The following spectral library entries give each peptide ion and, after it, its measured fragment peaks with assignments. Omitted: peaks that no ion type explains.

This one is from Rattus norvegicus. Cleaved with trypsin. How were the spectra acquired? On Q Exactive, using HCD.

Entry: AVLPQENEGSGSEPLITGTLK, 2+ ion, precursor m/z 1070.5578
143.118/30.9 <a2>
147.114/23.7 <y1>
171.113/63.6 <b2>
198.124/18.4 <int(PQ-CO)>
226.119/100.0 <int(PQ)>
260.198/16.1 <y2>
284.197/17.0 <b3>
355.160/81.7 <int(PQE)>
418.266/36.3 <y4>
469.206/19.4 <int(PQEN)>
519.314/74.3 <y5>
598.248/44.5 <int(PQENE)>
632.400/27.6 <y6>
842.538/96.1 <y8>
920.449/31.5 <b9-H2O>
928.967/75.9 <y18++>
1058.596/20.9 <y10>
1115.627/39.4 <y11>
1202.653/33.3 <y12>
1259.684/99.5 <y13>
1388.718/29.5 <y14>
1502.772/42.8 <y15>
1631.803/33.5 <y16>
1856.906/50.8 <y18>
Est. probability: 0.99

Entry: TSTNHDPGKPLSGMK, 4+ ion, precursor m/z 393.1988
147.113/100.0 <y1>
161.092/27.0 <a2>
189.087/16.5 <b2>
283.177/14.9 <int(PGK)>
316.676/11.1 <y6++>
335.175/9.7 <y3>
422.207/33.7 <y4>
457.760/13.5 <y9++>
468.183/11.5 <int(TNHD)>
535.290/15.8 <y5>
632.343/68.7 <y6>
Est. probability: 0.99

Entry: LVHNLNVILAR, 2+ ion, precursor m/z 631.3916
175.119/49.6 <y1>
185.165/36.2 <a2>
350.219/32.8 <b3>
525.315/51.6 <y9++>
685.432/32.8 <y6>
798.524/44.2 <y7>
912.562/100.0 <y8>
1049.620/26.8 <y9>
Est. probability: 0.99

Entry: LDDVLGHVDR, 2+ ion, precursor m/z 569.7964
175.119/70.9 <y1>
201.124/29.6 <a2>
229.119/30.6 <b2>
344.146/72.4 <b3>
583.294/100.0 <y5>
696.379/77.8 <y6>
910.467/37.3 <y8>
Est. probability: 0.99